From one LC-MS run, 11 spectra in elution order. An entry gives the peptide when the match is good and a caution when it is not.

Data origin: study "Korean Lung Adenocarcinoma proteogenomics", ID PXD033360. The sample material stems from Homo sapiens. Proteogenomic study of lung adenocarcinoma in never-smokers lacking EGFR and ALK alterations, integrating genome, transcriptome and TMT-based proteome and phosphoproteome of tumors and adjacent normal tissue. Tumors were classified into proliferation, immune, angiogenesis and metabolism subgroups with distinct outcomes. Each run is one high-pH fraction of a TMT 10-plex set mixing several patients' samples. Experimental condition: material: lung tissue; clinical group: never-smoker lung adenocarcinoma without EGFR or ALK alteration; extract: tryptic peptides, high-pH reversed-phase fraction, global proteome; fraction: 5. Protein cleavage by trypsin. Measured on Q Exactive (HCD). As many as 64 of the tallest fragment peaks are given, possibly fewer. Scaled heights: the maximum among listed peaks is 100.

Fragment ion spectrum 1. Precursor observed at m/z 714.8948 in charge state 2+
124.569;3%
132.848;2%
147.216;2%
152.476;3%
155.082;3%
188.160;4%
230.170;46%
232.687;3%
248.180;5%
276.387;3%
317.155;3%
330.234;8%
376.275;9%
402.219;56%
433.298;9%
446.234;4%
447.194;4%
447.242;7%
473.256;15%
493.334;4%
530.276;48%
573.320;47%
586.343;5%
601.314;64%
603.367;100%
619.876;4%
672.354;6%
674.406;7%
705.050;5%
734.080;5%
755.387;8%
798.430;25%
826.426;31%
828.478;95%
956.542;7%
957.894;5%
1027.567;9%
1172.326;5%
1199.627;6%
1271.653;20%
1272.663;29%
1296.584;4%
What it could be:
1) [TMT6plex]-GDAGAPGAP[Oxidation]GGK[TMT6plex]	75%
Peak labels:
376.275 y1
433.298 y2
603.367 y4
674.406 y5
828.478 y7
956.542 y9
1027.567 y10
402.219 b2
473.256 b3
530.276 b4
601.314 b5
755.387 b7
826.426 b8
586.343 y4-NH3
573.320 a5
798.430 a8
155.082 int(PG)
230.170 intact tag

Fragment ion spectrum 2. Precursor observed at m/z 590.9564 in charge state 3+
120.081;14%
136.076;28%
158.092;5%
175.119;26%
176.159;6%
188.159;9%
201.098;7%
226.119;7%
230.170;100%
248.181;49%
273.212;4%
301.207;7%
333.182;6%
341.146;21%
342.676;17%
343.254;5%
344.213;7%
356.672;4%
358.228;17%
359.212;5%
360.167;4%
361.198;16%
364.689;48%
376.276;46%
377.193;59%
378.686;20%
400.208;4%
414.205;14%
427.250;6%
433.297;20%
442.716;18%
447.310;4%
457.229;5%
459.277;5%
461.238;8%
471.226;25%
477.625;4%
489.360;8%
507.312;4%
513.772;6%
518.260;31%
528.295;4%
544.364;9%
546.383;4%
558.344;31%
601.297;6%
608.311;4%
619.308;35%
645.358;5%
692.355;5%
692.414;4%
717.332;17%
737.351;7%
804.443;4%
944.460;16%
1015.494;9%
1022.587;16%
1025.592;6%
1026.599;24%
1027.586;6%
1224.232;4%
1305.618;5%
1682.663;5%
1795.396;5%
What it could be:
1) [TMT6plex]-QC[Carbamidomethyl]THAGGLPQDW[Oxidation]R	75%
Peak labels:
175.119 y1
377.193 y2
717.332 y5
944.460 y8
1015.494 y9
358.228 b1
518.260 b2
619.308 b3
378.686 b4^2+
414.205 b5^2+
442.716 b6^2+
471.226 b7^2+
158.092 y1-NH3
360.167 y2-NH3
601.297 b3-H2O
341.146 int(PQD)
230.170 intact tag

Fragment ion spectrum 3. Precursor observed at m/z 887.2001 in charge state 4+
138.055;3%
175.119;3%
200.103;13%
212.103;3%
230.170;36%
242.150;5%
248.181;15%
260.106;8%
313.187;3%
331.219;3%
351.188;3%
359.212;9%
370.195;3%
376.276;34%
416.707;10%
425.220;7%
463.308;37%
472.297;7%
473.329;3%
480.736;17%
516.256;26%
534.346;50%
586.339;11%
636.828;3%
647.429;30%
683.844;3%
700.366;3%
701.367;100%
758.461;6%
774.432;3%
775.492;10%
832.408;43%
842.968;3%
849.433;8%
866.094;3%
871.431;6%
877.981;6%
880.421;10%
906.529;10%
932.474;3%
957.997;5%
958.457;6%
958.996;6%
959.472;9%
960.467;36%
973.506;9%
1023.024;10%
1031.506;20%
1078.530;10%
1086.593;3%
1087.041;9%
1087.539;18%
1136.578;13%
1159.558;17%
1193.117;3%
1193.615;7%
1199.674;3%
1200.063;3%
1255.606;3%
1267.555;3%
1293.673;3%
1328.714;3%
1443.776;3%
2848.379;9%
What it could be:
1) [TMT6plex]-ELNDMQAQLVEEC[Carbamidomethyl]AHRNELQMQLASK[TMT6plex] isolated at M+2	99%
Calculated monoisotopic mass: 3542.7686 Da; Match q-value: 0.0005
Peak labels:
376.276 y1
463.308 y2
534.346 y3
647.429 y4
775.492 y5
906.529 y6
877.981 y13^2+
957.997 y14^2+
1087.041 y16^2+
1136.578 y17^2+
1193.117 y18^2+
359.212 b1
472.297 b2
586.339 b3
701.367 b4
832.408 b5
960.467 b6
1031.506 b7
1159.558 b8
1255.606 b19^2+
758.461 y5-NH3
1078.530 y16-NH3^2+
331.219 a1
932.474 a6
200.103 int(QA)
242.150 int(QL)
260.106 int(MQ)
313.187 int(AQL)
230.170 intact tag
1087.539 y16^2+ iso1
1193.615 y18^2+ iso1

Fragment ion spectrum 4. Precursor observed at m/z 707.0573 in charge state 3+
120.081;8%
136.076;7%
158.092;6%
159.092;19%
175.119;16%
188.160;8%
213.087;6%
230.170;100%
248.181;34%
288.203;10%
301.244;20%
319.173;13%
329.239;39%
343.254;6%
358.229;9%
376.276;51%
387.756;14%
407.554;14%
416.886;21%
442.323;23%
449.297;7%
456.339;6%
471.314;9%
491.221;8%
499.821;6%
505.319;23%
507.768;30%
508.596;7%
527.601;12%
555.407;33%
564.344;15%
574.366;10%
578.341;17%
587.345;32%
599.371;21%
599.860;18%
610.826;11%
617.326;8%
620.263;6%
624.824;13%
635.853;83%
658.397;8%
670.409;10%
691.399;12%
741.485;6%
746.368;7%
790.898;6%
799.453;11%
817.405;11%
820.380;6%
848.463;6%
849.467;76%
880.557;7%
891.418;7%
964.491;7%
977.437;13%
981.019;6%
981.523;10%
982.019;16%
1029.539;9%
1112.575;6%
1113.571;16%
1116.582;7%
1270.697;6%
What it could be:
1) [TMT6plex]-VIIWREEN[Deamidated]GTWEK[TMT6plex]	99%
Calculated monoisotopic mass: 2118.1515 Da; Error: -0.7 ppm; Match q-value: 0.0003
Peak labels:
376.276 y1
505.319 y2
691.399 y3
849.467 y5
964.491 y6
329.239 b1
442.323 b2
555.407 b3
741.485 b4
449.297 b5^2+
578.341 b7^2+
1270.697 b8
635.853 b8^2+
880.557 b5-NH3
301.244 a1
159.092 Imm-W
230.170 intact tag

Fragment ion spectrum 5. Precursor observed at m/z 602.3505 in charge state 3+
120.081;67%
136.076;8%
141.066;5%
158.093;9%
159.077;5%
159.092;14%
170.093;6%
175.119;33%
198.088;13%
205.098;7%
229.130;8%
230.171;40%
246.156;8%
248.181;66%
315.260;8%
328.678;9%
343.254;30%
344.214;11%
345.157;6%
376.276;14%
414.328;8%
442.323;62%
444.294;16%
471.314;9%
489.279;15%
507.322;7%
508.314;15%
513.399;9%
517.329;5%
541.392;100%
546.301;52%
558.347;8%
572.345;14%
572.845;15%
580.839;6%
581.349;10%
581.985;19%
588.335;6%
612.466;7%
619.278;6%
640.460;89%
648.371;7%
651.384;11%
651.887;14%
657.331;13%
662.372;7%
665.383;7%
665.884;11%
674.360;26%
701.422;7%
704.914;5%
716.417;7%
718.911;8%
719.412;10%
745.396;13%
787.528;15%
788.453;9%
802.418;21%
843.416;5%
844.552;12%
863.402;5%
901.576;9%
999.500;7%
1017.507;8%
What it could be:
1) [TMT6plex]-LVVVFGGTGAQGGSVAR isolated at M+1	99%
Calculated monoisotopic mass: 1803.0206 Da; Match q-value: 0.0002
Peak labels:
175.119 y1
246.156 y2
489.279 y5
546.301 y6
674.360 y7
745.396 y8
802.418 y9
1017.507 y12
343.254 b1
442.323 b2
541.392 b3
640.460 b4
787.528 b5
844.552 b6
901.576 b7
158.093 y1-NH3
229.130 y2-NH3
657.331 y7-NH3
328.678 y7-H2O^2+
999.500 y12-H2O
315.260 a1
414.328 a2
513.399 a3
612.466 a4
141.066 int(GT-H2O)
159.077 int(GT)
205.098 int(FG)
120.081 Imm-F
230.171 intact tag

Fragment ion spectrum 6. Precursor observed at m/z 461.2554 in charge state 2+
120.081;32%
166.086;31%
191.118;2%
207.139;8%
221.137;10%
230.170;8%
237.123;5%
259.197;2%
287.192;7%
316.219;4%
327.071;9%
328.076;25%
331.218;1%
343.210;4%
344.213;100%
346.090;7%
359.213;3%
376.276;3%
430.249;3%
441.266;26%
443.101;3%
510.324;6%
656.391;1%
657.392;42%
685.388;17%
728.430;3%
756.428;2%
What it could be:
1) [TMT6plex]-GGPPFAF	95%
Calculated monoisotopic mass: 920.4959 Da; Error: +0.4 ppm; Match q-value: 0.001; Termini: one end was not made by the enzyme
Peak labels:
166.086 y1
237.123 y2
287.192 b1
344.213 b2
441.266 b3
685.388 b5
756.428 b6
259.197 a1
316.219 a2
657.392 a5
728.430 a6
120.081 Imm-F
230.170 intact tag

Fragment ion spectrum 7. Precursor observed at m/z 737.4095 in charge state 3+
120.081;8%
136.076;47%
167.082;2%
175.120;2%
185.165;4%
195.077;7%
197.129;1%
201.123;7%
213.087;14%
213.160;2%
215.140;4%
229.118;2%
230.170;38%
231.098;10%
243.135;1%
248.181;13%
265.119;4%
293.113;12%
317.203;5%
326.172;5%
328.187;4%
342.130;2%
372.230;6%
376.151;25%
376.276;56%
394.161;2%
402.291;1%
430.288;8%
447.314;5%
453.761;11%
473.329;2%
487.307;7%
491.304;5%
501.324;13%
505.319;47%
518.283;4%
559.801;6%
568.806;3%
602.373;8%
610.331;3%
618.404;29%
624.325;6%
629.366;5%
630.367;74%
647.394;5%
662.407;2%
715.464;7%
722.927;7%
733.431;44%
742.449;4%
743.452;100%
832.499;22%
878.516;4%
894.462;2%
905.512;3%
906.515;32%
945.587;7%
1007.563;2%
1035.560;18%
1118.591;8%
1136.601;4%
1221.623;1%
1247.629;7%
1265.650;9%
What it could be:
1) [TMT6plex]-SIAEIYETELVDIEK[TMT6plex]	99%
Calculated monoisotopic mass: 2209.2135 Da; Error: -3.1 ppm; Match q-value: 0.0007; Termini: one end was not made by the enzyme
Peak labels:
376.276 y1
505.319 y2
618.404 y3
733.431 y4
832.499 y5
945.587 y6
317.203 b1
430.288 b2
501.324 b3
630.367 b4
743.452 b5
906.515 b6
1035.560 b7
1136.601 b8
1265.650 b9
487.307 y2-H2O
1118.591 b8-H2O
1247.629 b9-H2O
402.291 a2
473.329 a3
602.373 a4
878.516 a6
1007.563 a7
185.165 int(LV-CO)
201.123 int(DI-CO)
213.087 int(ET-H2O)
213.160 int(LV)
215.140 int(EI-CO)
229.118 int(DI)
231.098 int(ET)
243.135 int(EI)
265.119 int(YE-CO)
293.113 int(YE)
328.187 int(LVD)
376.151 int(YET-H2O)
394.161 int(YET)
136.076 Imm-Y
230.170 intact tag

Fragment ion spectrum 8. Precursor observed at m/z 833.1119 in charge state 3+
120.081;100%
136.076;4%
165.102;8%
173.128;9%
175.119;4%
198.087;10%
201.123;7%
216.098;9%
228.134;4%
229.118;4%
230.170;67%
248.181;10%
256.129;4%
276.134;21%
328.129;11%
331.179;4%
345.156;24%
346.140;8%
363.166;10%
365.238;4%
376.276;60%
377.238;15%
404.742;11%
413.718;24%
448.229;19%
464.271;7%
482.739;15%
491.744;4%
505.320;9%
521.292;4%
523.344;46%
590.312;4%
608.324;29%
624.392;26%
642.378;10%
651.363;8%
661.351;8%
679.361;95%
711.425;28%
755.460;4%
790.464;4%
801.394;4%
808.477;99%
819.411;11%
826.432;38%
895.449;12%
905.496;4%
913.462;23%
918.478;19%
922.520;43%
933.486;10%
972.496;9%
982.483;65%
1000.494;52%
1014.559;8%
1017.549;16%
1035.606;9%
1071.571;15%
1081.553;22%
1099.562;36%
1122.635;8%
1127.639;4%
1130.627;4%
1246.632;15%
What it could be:
1) [TMT6plex]-FSGSAFSSVFQSINPSTFK[TMT6plex] isolated at M+1	99%
Calculated monoisotopic mass: 2495.3102 Da; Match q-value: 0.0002
Peak labels:
376.276 y1
523.344 y2
624.392 y3
711.425 y4
808.477 y5
404.742 y5^2+
922.520 y6
1035.606 y7
1122.635 y8
377.238 b1
464.271 b2
521.292 b3
608.324 b4
679.361 b5
826.432 b6
913.462 b7
1000.494 b8
1099.562 b9
1246.632 b10
790.464 y5-H2O
905.496 y6-NH3
590.312 b4-H2O
661.351 b5-H2O
895.449 b7-H2O
982.483 b8-H2O
1081.553 b9-H2O
651.363 a5
972.496 a8
1071.571 a9
173.128 int(SI-CO)
198.087 int(QS-H2O)
201.123 int(SI)
216.098 int(QS)
228.134 int(IN)
276.134 int(FQ)
345.156 int(FQS-H2O)
363.166 int(FQS)
120.081 Imm-F
230.170 intact tag

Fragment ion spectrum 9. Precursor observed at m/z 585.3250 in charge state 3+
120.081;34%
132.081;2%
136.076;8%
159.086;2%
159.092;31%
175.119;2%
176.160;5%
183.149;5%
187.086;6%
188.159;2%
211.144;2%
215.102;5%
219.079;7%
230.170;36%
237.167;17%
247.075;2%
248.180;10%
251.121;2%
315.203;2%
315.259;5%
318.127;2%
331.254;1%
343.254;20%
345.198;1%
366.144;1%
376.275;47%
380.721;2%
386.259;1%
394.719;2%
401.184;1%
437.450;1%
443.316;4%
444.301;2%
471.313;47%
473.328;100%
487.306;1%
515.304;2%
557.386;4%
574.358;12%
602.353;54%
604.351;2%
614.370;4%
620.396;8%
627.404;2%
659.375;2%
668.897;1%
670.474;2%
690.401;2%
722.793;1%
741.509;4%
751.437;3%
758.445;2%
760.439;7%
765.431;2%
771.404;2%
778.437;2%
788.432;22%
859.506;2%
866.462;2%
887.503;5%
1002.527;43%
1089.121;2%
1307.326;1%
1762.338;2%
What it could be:
1) [TMT6plex]-LQMWVDMFPK[TMT6plex] isolated at M+1	99%
Calculated monoisotopic mass: 1751.9509 Da; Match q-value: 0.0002
Peak labels:
376.275 y1
473.328 y2
237.167 y2^2+
620.396 y3
751.437 y4
866.462 y5
343.254 b1
471.313 b2
602.353 b3
788.432 b4
887.503 b5
1002.527 b6
771.404 b4-NH3
315.259 a1
443.316 a2
574.358 a3
760.439 a4
859.506 a5
215.102 int(VD)
219.079 int(DM-CO)
247.075 int(DM)
318.127 int(MW)
401.184 int(WVD)
120.081 Imm-F
159.092 Imm-W
230.170 intact tag

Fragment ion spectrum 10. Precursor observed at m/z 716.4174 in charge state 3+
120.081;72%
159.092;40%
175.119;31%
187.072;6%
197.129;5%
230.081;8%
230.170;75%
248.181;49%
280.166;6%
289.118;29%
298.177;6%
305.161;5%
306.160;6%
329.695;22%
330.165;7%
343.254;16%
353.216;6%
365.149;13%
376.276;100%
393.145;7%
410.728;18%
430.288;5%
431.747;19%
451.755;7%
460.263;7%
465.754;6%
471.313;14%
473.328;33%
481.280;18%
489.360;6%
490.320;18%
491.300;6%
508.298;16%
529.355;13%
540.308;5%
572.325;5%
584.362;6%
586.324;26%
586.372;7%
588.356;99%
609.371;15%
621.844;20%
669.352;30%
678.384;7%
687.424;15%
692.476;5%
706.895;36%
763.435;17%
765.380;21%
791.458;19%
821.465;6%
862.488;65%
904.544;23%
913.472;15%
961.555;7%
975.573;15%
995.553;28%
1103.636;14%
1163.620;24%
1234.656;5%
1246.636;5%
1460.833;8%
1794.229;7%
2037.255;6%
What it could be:
1) [TMT6plex]-GNREPFLQALGLLWFR isolated at M+1	90%
Calculated monoisotopic mass: 2145.2050 Da; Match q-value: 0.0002
Peak labels:
175.119 y1
791.458 y6
904.544 y7
975.573 y8
1103.636 y9
1460.833 y12
465.754 b6^2+
586.324 b8^2+
621.844 b9^2+
678.384 b10^2+
706.895 b11^2+
763.435 b12^2+
305.161 y2-NH3
540.308 b3-NH3
669.352 b4-NH3
913.472 b6-NH3
120.081 Imm-F
159.092 Imm-W
230.170 intact tag

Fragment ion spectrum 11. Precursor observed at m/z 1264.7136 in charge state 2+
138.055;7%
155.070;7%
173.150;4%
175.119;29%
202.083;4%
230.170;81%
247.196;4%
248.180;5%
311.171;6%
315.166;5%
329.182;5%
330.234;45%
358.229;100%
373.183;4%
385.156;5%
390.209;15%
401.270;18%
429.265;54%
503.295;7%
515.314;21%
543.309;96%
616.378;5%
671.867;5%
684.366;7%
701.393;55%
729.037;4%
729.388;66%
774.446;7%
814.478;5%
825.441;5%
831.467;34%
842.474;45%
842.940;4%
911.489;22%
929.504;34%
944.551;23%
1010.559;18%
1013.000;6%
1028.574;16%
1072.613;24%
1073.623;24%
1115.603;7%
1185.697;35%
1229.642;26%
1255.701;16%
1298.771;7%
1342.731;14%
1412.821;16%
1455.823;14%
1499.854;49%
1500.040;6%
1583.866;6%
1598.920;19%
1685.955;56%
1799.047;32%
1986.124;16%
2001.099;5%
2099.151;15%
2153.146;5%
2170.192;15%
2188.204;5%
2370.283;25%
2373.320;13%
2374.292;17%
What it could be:
1) [TMT6plex]-QANWLSVSNIIQLGGTIIGSAR isolated at M+1	99%
Calculated monoisotopic mass: 2526.4121 Da; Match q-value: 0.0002
Peak labels:
175.119 y1
390.209 y4
503.295 y5
616.378 y6
774.446 y8
831.467 y9
944.551 y10
1072.613 y11
1185.697 y12
1298.771 y13
1412.821 y14
1499.854 y15
1598.920 y16
1685.955 y17
1799.047 y18
2099.151 y20
2170.192 y21
358.229 b1
429.265 b2
543.309 b3
729.388 b4
842.474 b5
929.504 b6
1028.574 b7
1115.603 b8
1229.642 b9
1342.731 b10
1455.823 b11
1583.866 b12
373.183 y4-NH3
825.441 b5-NH3
911.489 b6-H2O
1010.559 b7-H2O
330.234 a1
401.270 a2
515.314 a3
701.393 a4
814.478 a5
1255.701 prec-NH3^2+
202.083 int(SN)
315.166 int(SNI)
329.182 int(LGGT)
230.170 intact tag
1073.623 y11 iso1